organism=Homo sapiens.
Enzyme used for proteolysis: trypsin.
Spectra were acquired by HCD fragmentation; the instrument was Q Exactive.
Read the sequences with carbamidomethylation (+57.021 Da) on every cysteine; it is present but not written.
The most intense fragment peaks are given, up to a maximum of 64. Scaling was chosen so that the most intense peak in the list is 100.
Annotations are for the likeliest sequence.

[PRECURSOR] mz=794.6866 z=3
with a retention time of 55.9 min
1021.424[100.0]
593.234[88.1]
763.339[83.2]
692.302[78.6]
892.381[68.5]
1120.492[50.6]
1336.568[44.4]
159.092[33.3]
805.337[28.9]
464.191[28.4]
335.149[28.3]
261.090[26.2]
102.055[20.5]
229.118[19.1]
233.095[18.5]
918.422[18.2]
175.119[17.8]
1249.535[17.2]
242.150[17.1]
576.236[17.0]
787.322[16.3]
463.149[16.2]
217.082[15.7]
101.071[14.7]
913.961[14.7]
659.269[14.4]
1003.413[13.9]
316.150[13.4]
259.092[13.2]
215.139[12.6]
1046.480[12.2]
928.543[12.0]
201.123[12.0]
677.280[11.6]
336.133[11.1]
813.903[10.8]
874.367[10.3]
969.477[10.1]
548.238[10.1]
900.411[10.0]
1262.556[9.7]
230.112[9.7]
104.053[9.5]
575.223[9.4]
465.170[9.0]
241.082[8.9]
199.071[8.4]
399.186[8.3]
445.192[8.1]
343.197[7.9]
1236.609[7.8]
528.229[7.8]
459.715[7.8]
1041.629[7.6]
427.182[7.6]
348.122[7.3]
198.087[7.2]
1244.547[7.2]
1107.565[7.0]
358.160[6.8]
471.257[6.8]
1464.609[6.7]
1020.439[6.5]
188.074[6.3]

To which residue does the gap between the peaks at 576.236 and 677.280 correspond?
The gap is 101.044, which matches threonine (T), residue mass 101.048.

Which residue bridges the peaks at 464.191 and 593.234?
The difference is 129.043, which corresponds to glutamine (Q) with deamidation, residue mass 129.043.

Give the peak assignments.
175.119,y1
335.149,y2
464.191,y3
593.234,y4
692.302,y5
763.339,y6
892.381,y7
1021.424,y8
1120.492,y9
1249.535,y10
1336.568,y11
261.090,b2
348.122,b3
463.149,b4
576.236,b5
677.280,b6
805.337,b7
918.422,b8
1046.480,b9
1262.556,b11
575.223,y4-18
874.367,y7-18
1003.413,y8-18
659.269,b6-18
787.322,b7-18
900.411,b8-18
1244.547,b11-18
233.095,a2
548.238,a5
199.071,int. ES-18
201.123,int. DL-28
215.139,int. LT
217.082,int. ES
229.118,int. DL
230.112,int. TQ
241.082,int. EE-18
242.150,int. QL
259.092,int. EE
316.150,int. SDL
343.197,int. LTQ
358.160,int. EVE
445.192,int. ESDL
471.257,int. TQLQ
101.071,immonium Q
102.055,immonium E
104.053,immonium M

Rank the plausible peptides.
1) MESDLTQLQSEVEEAVQ(deam)ECR | 0.99

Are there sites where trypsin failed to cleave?
Missed cleavages: none.

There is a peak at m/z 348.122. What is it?
The peak at m/z 348.122 belongs to b3, i.e. the first 3 residues (MES), charge 1+.

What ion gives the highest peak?
For m/z 1021.424, the assignment is y8: the last 8 residues (EEAVQECR), charge 1+.